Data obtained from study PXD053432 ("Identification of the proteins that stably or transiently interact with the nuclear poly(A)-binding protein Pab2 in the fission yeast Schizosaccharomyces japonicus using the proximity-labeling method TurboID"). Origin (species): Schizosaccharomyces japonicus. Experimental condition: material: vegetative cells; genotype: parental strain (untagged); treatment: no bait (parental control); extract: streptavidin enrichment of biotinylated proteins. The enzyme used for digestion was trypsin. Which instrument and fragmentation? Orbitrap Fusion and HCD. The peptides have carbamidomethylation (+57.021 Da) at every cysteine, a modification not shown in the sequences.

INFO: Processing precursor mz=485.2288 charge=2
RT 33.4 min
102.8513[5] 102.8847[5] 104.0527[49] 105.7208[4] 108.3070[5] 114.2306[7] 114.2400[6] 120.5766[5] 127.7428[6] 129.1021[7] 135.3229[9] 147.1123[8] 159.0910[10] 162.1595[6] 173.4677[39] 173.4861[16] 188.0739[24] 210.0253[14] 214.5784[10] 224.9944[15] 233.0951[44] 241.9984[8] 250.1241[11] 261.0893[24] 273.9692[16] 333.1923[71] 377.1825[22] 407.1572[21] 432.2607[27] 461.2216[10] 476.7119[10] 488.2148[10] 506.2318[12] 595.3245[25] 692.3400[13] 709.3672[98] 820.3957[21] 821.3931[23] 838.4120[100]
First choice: MENYVWK (prob. 0.99)
Measured neutral mass: 968.443 Da
Interpreted peaks: 147.1123 y1, 333.1923 y2, 432.2607 y3, 595.3245 y4, 709.3672 y5, 838.4120 y6, 261.0893 b2, 129.1021 y1-H2O, 692.3400 y5-NH3, 820.3957 y6-H2O, 233.0951 a2, 476.7119 precursor-NH3²⁺, 377.1825 int NYV, 407.1572 int ENY, 104.0527 M immonium, 159.0910 W immonium